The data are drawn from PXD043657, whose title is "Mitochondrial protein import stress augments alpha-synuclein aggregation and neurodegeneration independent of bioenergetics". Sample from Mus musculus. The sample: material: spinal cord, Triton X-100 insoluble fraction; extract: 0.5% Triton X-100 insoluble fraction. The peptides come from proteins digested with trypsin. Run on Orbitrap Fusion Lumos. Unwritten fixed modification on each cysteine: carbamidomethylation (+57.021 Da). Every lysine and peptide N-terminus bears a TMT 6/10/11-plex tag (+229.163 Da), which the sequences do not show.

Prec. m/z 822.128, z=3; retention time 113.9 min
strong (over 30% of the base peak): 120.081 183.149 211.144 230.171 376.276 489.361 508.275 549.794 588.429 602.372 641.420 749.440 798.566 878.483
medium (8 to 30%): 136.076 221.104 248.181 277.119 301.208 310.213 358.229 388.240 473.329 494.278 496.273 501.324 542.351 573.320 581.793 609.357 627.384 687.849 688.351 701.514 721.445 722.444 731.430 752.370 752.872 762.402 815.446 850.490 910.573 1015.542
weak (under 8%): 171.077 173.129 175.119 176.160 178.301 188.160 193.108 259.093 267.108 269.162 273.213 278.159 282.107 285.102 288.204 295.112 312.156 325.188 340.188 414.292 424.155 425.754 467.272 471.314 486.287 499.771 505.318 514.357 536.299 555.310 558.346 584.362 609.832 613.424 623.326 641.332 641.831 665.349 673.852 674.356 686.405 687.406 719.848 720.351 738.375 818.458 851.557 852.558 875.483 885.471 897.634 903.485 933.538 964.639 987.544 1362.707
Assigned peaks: 120.081 Imm-F | 183.149 int PI-CO | 211.144 int PI | 230.171 cleaved tag | 259.093 int EE | 267.108 int EH | 273.213 a_1 | 277.119 int FE | 285.102 int HM(ox) | 295.112 int M(ox)F | 301.208 b_1 | 310.213 int VPI | 376.276 y_1 | 388.240 b_2 | 424.155 int M(ox)FE | 473.329 a_3 | 489.361 y_2 | 501.324 b_3 | 508.275 b_7²⁺ | 581.793 b_8²⁺ | 584.362 b_4-H2O | 588.429 y_3 | 602.372 b_4 | 701.514 y_4 | 719.848 b_10²⁺ | 720.351 b_10²⁺ 13C | 721.445 a_5 | 731.430 b_5-H2O | 749.440 b_5 | 798.566 y_5 | 850.490 a_6 | 878.483 b_6 | 897.634 y_6 | 987.544 a_7 | 1015.542 b_7
Ranked matches: {"ASITFEHM(ox)FEEVPIVIK": "99%"}
Mods: oxidation on M8
Formula: C109[13C]8H184N22[15N]2O31S
Explained intensity: 63%
Backbone bonds with an ion: 15 of 16
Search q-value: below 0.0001
Organism: Mus musculus
Observed mass: 2463.362 Da